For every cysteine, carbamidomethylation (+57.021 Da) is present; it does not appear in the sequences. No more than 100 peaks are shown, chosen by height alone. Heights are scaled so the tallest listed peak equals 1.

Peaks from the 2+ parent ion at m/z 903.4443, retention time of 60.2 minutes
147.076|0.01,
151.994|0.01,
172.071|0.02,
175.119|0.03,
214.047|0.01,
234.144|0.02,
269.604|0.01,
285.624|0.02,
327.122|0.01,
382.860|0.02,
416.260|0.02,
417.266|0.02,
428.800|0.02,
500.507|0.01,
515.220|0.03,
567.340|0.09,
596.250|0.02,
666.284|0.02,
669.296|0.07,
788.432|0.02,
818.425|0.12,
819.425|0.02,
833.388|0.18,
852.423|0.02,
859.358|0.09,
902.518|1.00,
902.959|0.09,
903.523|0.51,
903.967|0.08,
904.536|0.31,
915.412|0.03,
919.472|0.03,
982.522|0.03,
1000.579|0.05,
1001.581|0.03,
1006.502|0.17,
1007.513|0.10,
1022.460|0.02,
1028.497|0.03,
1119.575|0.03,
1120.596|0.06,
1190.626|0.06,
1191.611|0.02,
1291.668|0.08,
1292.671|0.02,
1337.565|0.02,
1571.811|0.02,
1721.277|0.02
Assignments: b1 = 172.071, y2 = 234.144, b4 = 515.220, b6-18 = 669.296, y8 = 818.425, y8 iso1 = 819.425, y9 = 919.472, y10 = 1006.502, y10 iso1 = 1007.513, y11 = 1119.575, y12 = 1190.626, y13 = 1291.668, y13 iso1 = 1292.671
Suggested sequence: [+43.0058]-QNQTTAISTPASSEISK - 99%
Formula: C73H124N22O31
Calculated mass: 1804.8803 Da
Precursor mass error: -3.5 ppm
Share of listed intensity explained: 21%
Backbone bonds with an ion: 8 of 16
Source protein: E3 SUMO-protein ligase RanBP2 (RANBP2, P49792)
Position in protein: 1753-1769
Taxon: Homo sapiens
Order not shown by the fragments: N2-T4, P10-I15, S16-K17

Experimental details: The sample was sourced from Homo sapiens. The sample: strain: NB4; material: cells; medium: RPMI-1640; method: label-free nanoLC-MS/MS, Q Exactive, Top10 HCD. The digest was prepared with trypsin. Peptide fragmentation: HCD.